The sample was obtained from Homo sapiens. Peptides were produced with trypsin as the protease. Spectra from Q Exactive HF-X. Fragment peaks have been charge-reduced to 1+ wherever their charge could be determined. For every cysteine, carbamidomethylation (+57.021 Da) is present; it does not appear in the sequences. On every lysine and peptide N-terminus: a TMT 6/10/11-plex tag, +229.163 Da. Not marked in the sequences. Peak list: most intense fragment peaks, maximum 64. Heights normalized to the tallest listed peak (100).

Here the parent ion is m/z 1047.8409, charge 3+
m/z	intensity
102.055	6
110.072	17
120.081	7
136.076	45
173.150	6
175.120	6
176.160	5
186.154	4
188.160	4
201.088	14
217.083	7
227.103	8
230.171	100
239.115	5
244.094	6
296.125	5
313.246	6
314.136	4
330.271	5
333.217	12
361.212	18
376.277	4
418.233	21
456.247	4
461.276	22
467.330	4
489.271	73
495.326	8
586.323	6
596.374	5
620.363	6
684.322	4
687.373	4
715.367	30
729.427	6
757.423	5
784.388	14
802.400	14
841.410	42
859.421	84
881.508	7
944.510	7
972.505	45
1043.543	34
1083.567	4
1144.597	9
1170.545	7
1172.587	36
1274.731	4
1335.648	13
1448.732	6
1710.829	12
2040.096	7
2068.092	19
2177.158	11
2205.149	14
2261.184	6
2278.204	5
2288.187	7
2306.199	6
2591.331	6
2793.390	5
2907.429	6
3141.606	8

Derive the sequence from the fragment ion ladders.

Precursor m/z 1047.8409, charge 3+, neutral mass 3140.501 Da.

b ions in order from the N-terminus, measured from a proton (1.007):
b1 361.212: +360.205 = M with the terminal +229.16
b2 418.233: +57.021 = G
b3 489.271: +71.038 = A
b4 586.323: +97.052 = P
b5 715.367: +129.044 = E
b6 802.400: +87.033 = S
b7 859.421: +57.021 = G
b8 972.505: +113.084 = L/I
b9 1043.543: +71.038 = A
b10 1172.587: +129.044 = E
b11 1335.648: +163.061 = Y
b12 1448.732: +113.084 = L/I
b14 1710.829: +262.097 = a gap consistent with D + F, or M + M
b15 2068.092: +357.263 = K(+229.16)
b16 2205.149: +137.057 = H
b17 2306.199: +101.050 = T
b? 2591.331: +285.132 = a gap consistent with E + R, or V + W
b? 2793.390: +202.059 = a gap consistent with A + M, or D + S
b? 2907.429: +114.039 = N
Spacing between the final b ion and MH+ minus water: 216.07 = a gap consistent with D + T, or E + S

Combined: MGAPESGLAEYL{262.097}KHT{285.132}{202.059}N{216.07}. These steps give only the mass of each gap. L stands for leucine or isoleucine, which have the same mass.

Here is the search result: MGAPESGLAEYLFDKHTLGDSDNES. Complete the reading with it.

Gap 262.097 -> FD (262.095)
Gap 285.132 -> LGD (285.132)
Gap 202.059 -> SD (202.059)
Gap 216.07 -> ES (216.075)
Peptide mass: 3140.501 Da (calculated).

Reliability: firm, 99%
Peak annotations:
102.055,imm E
110.072,imm H
120.081,imm F
136.076,imm Y
201.088,internal AE
217.083,y2-H2O
227.103,internal PE
230.171,whole tag
239.115,internal HT
244.094,internal NE
296.125,internal PES-H2O
314.136,internal PES
333.217,a1
361.212,b1
418.233,b2
461.276,a3
467.330,internal KH-CO
489.271,b3
495.326,internal KH
586.323,b4
596.374,internal KHT
620.363,internal FDK
687.373,a5
715.367,b5
757.423,internal FDKH
784.388,b6-H2O
802.400,b6
841.410,b7-H2O
859.421,b7
944.510,a8
972.505,b8
1043.543,b9
1144.597,b17-H2O²⁺
1172.587,b10
1335.648,b11
1448.732,b12
1710.829,b14
2040.096,a15
2068.092,b15
2177.158,a16
2205.149,b16
2278.204,a17
2288.187,b17-H2O
2306.199,b17
2591.331,b20
2793.390,b22
2907.429,b23